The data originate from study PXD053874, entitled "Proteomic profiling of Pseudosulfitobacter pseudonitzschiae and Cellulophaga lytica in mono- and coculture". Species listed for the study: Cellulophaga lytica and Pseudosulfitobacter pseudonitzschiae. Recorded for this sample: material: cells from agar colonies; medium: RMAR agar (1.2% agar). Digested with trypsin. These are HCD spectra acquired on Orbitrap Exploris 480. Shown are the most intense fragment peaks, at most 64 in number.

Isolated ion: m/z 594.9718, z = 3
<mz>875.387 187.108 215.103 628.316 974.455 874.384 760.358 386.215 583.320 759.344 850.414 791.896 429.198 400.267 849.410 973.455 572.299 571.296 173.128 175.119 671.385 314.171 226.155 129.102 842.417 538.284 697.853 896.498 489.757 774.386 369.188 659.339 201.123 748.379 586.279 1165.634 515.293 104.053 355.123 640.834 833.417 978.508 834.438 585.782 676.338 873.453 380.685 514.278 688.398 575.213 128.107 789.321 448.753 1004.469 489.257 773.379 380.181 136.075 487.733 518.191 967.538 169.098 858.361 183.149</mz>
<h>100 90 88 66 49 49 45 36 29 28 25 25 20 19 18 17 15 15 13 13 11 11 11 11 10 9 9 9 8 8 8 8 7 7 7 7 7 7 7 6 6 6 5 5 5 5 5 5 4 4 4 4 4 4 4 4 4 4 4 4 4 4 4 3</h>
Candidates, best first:
1) VTSTNDPTAHAEVTAIR - firm, 99%
Modifications: none
Elemental formula: C74H123N23O28
Calculated mass: 1781.8908 Da
Precursor error: +1.6 ppm
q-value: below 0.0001
Protein match: Guanine deaminase (Celly_2898, F0RC51)
Location: 44-60
Observed mass: 1781.894 Da
Order not shown by the fragments: P7-T8, H10-A11, E12-I16
What each peak is: 173.128 -> a2; 175.119 -> y1; 201.123 -> b2; 448.753 -> y8++; 583.320 -> y11++; 640.834 -> y12++; 688.398 -> y6; 697.853 -> y13++; 748.379 -> y14++; 791.896 -> y15++; 833.417 -> y16-H2O++; 842.417 -> y16++; 896.498 -> y8; 967.538 -> y9; 1165.634 -> y11
Likely also present: DVVDMGGQPNR (2+), giving 215.103 -> b2; 314.171 -> b3; 386.215 -> y3; 429.198 -> b4; 571.296 -> y5; 628.316 -> y6; 874.384 -> y8; 973.455 -> y9